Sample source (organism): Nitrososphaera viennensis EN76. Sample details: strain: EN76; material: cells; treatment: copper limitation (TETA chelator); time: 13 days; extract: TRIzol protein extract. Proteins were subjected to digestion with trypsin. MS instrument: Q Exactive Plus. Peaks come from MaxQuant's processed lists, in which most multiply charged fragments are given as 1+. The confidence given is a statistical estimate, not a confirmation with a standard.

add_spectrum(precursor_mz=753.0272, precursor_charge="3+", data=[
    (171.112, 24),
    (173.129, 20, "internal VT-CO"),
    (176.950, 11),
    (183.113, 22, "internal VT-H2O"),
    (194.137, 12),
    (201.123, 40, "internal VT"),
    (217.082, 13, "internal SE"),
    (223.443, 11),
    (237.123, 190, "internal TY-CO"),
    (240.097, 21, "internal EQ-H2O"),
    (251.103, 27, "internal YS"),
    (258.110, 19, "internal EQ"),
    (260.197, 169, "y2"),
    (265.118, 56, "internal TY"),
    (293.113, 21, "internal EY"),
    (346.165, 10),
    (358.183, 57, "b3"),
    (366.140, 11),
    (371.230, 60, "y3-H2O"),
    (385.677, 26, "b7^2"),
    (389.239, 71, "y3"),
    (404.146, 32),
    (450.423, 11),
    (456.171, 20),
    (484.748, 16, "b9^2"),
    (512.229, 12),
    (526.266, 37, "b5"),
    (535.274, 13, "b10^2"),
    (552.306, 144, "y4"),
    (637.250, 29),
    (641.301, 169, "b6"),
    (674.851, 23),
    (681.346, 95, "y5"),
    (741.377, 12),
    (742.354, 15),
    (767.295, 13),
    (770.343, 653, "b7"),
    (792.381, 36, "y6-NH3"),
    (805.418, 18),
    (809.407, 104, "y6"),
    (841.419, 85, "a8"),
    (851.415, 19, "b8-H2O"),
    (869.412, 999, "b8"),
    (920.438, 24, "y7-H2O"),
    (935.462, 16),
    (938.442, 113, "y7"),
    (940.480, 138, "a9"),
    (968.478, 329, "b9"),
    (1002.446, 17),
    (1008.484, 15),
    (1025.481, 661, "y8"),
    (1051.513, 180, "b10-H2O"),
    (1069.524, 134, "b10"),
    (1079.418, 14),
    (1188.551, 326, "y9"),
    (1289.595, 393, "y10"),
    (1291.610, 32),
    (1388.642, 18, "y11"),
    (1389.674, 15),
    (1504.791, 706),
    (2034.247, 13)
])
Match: SNRPADEVVTYSEQEYELK
Conf.: very strong
Modified residues: none | Theoretical neutral mass: 2256.0546 Da | Matched intensity: 83% | Bond coverage: 14 of 18 | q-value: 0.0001 | Order not fixed by the main ion series: S1-R3, P4-A5, L18-K19